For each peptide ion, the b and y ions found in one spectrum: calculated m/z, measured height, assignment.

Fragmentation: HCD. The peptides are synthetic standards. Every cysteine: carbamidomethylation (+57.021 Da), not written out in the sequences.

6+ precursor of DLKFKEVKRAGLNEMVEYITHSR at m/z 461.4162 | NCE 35
175.119 / 78 y1
200.109 / 11 y3(2+)
229.118 / 36 b2
250.632 / 20 y4(2+)
262.151 / 35 y2
307.174 / 20 y5(2+)
335.510 / 3 y8(3+)
357.213 / 8 b3
388.706 / 34 y6(2+)
399.210 / 37 y3
453.227 / 31 y7(2+)
462.614 / 6 b12(3+)
500.258 / 100 y4
500.628 / 37 b13(3+)
502.762 / 32 y8(2+)
504.282 / 11 b4
543.642 / 43 b14(3+)
572.846 / 7 b9(2+)
613.342 / 43 y5
632.377 / 15 b5
636.875 / 16 b11(2+)
693.417 / 13 b12(2+)
750.438 / 35 b13(2+)
776.405 / 27 y6
814.960 / 23 b14(2+)
905.448 / 8 y7

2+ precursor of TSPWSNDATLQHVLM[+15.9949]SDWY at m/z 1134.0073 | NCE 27
368.160 / 27 y2
472.219 / 9 b4
559.251 / 8 b5
570.219 / 7 y4
717.255 / 6 y5
830.339 / 11 y6
859.358 / 7 b8
950.431 / 16 b17(2+)
1039.967 / 100 y17(2+)
1043.470 / 7 b18(2+)
1066.466 / 19 y8
1194.525 / 9 y9
1307.609 / 12 y10
1338.607 / 5 b12
1408.657 / 21 y11
1437.676 / 16 b13
1479.694 / 16 y12
1550.760 / 13 b14
1594.721 / 6 y13
1697.795 / 10 b15
1708.764 / 9 y14
1795.796 / 26 y15
1899.854 / 8 b17

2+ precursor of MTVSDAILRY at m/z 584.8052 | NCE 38
182.081 / 9 y1
233.095 / 24 b2
332.164 / 1 b3
338.182 / 7 y2
419.196 / 1 b4
451.266 / 13 y3
564.350 / 10 y4
635.388 / 58 y5
750.414 / 26 y6
837.446 / 100 y7
936.515 / 65 y8
1037.563 / 26 y9

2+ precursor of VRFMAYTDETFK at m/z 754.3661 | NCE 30
147.113 / 69 y1
256.177 / 16 b2
294.181 / 81 y2
395.229 / 46 y3
403.245 / 2 b3
492.734 / 10 b8(2+)
524.271 / 49 y4
534.286 / 10 b4
557.255 / 8 b9(2+)
605.323 / 18 b5
607.779 / 14 b10(2+)
639.298 / 8 y5
740.346 / 14 y6
768.386 / 30 b6
869.434 / 15 b7
903.409 / 10 y7
974.447 / 13 y8
984.461 / 100 b8
1105.487 / 5 y9
1113.503 / 61 b9
1214.551 / 58 b10
1252.555 / 17 y10
1361.620 / 33 b11

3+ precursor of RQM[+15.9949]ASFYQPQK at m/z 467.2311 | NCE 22
147.113 / 13 y1
186.616 / 3 y3(2+)
216.605 / 56 b3(2+)
250.645 / 2 y4(2+)
252.123 / 24 b4(2+)
275.171 / 3 y2
285.167 / 8 b2
295.639 / 63 b5(2+)
332.177 / 25 y5(2+)
369.174 / 6 b6(2+)
372.224 / 100 y3
405.711 / 17 y6(2+)
432.202 / 37 b3
449.227 / 5 y7(2+)
450.705 / 14 b7(2+)
484.745 / 1 y8(2+)
500.283 / 29 y4
503.239 / 40 b4
514.735 / 6 b8(2+)
563.261 / 1 b9(2+)
590.271 / 56 b5
627.290 / 2 b10(2+)
663.346 / 92 y5
737.340 / 61 b6
810.414 / 67 y6
897.446 / 19 y7
900.403 / 10 b7
968.484 / 2 y8
1028.462 / 8 b8

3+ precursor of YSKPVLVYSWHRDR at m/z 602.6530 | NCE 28
175.119 / 10 y1
251.103 / 4 b2
379.198 / 2 b3
510.244 / 2 y7(2+)
519.287 / 14 b9(2+)
559.778 / 2 y8(2+)
575.319 / 2 b5
616.320 / 5 y9(2+)
665.854 / 2 y10(2+)
714.381 / 100 y11(2+)
778.428 / 9 y12(2+)
816.420 / 3 b13(2+)
821.944 / 7 y13(2+)

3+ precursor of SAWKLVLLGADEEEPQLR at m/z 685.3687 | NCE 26
159.076 / 7 b2
175.119 / 13 y1
257.161 / 20 y4(2+)
288.203 / 9 y2
399.747 / 2 b7(2+)
416.262 / 4 y3
456.289 / 4 b8(2+)
473.251 / 2 b4
484.800 / 10 b9(2+)
508.238 / 4 y8(2+)
513.314 / 100 y4
520.319 / 2 b10(2+)
572.267 / 5 y10(2+)
577.832 / 1 b11(2+)
586.335 / 10 b5
628.810 / 7 y11(2+)
642.353 / 53 b12(2+)
642.357 / 53 y5
685.403 / 93 b6
706.875 / 2 b13(2+)
771.396 / 53 b14(2+)
771.400 / 53 y6
798.487 / 43 b7
900.442 / 22 y7
911.571 / 31 b8
948.515 / 5 y16(2+)
968.593 / 15 b9
1015.469 / 36 y8
1039.630 / 11 b10
1086.506 / 7 y9
1143.528 / 20 y10
1154.657 / 8 b11
1283.699 / 4 b12

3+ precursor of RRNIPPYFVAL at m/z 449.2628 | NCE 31
132.102 / 38 y1
203.139 / 26 y2
319.198 / 10 b5(2+)
367.725 / 15 b6(2+)
449.256 / 71 b7(2+)
522.791 / 100 b8(2+)
572.325 / 38 b9(2+)
607.843 / 19 b10(2+)
897.505 / 10 b7
1044.574 / 9 b8

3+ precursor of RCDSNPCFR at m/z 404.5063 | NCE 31
175.119 / 30 y1
216.587 / 1 b3(2+)
290.139 / 57 y4(2+)
317.139 / 20 b2
322.187 / 40 y2
432.166 / 67 b3
482.218 / 80 y3
519.198 / 29 b4
519.200 / 29 b8(2+)
579.271 / 100 y4
633.241 / 42 b5
693.314 / 2 y5

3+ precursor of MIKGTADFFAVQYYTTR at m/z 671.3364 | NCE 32
175.119 / 14 y1
276.167 / 10 y2
377.214 / 24 y3
416.203 / 2 y6(2+)
432.718 / 5 b8(2+)
506.252 / 7 b9(2+)
540.278 / 52 y4
541.771 / 8 b10(2+)
591.305 / 2 b11(2+)
703.341 / 96 y5
717.360 / 18 b7
831.400 / 100 y6
864.428 / 45 b8
884.439 / 2 y15(2+)
930.468 / 43 y7
1001.505 / 27 y8
1011.497 / 11 b9
1082.534 / 48 b10
1148.573 / 3 y9
1181.602 / 3 b11

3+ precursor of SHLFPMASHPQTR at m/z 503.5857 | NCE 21
175.119 / 2 y1
225.098 / 63 b2
251.143 / 4 y4(2+)
319.672 / 4 y5(2+)
338.182 / 32 b3
363.188 / 2 y6(2+)
485.251 / 15 b4
501.278 / 42 y4
504.740 / 16 b9(2+)
512.753 / 74 y9(2+)
586.287 / 72 y10(2+)
638.337 / 4 y5
642.830 / 100 y11(2+)
725.369 / 5 y6
784.381 / 4 b7
796.406 / 2 y7
871.413 / 5 b8
1024.499 / 5 y9

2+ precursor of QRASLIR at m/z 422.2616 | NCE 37
175.119 / 100 y1
288.203 / 13 y2
401.287 / 7 y3
443.236 / 8 b4
488.319 / 8 y4
556.320 / 18 b5
559.356 / 22 y5